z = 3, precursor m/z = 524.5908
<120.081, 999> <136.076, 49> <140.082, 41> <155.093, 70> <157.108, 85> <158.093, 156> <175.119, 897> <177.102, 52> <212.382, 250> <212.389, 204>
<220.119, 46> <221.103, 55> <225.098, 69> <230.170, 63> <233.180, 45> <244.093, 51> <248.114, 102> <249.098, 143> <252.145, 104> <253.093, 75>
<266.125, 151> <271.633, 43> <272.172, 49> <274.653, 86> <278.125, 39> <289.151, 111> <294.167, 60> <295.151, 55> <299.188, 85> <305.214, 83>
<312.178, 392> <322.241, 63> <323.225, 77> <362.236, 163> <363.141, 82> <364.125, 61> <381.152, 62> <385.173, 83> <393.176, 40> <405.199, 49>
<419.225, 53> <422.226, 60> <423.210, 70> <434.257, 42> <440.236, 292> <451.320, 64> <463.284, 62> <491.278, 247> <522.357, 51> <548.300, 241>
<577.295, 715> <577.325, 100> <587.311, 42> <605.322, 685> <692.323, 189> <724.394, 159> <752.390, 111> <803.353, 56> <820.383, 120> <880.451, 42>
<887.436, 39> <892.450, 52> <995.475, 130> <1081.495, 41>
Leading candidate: [TMTpro]-GEGGFQDHQHR
Estimated confidence: 99%
Modified residues: a TMTpro tag on the N-terminus
Formula: C60[13C]7H99N21[15N]2O21
Calculated mass: 1570.7561 Da
Mass error: -3.5 ppm
Intensity explained: 75%
Cleavages seen: 10 of 10
Organism: Rattus norvegicus
Residues the ladder does not order: none
Explained peaks:
- 175.119: y1
- 312.178: y2
- 440.236: y3
- 577.295: y4
- 289.151: y4^2
- 692.323: y5
- 820.383: y6
- 1081.495: y9
- 362.236: b1
- 491.278: b2
- 548.300: b3
- 605.322: b4
- 752.390: b5
- 880.451: b6
- 995.475: b7
- 157.108: y1-H2O
- 158.093: y1-NH3
- 294.167: y2-H2O
- 295.151: y2-NH3
- 422.226: y3-H2O
- 423.210: y3-NH3
- 803.353: y6-NH3
- 587.311: b4-H2O
- 463.284: a2
- 577.325: a4
- 724.394: a5
- 225.098: int(DH-CO)
- 244.093: int(QD)
- 253.093: int(DH)
- 266.125: int(HQ)
- 381.152: int(QDH)
- 120.081: immonium F
- 305.214: intact tag

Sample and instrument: The sample material stems from Rattus norvegicus. Experimental condition: material: whole brain. The protease here was trypsin. Mass spectrometer: Orbitrap Fusion. Fragmentation method: HCD.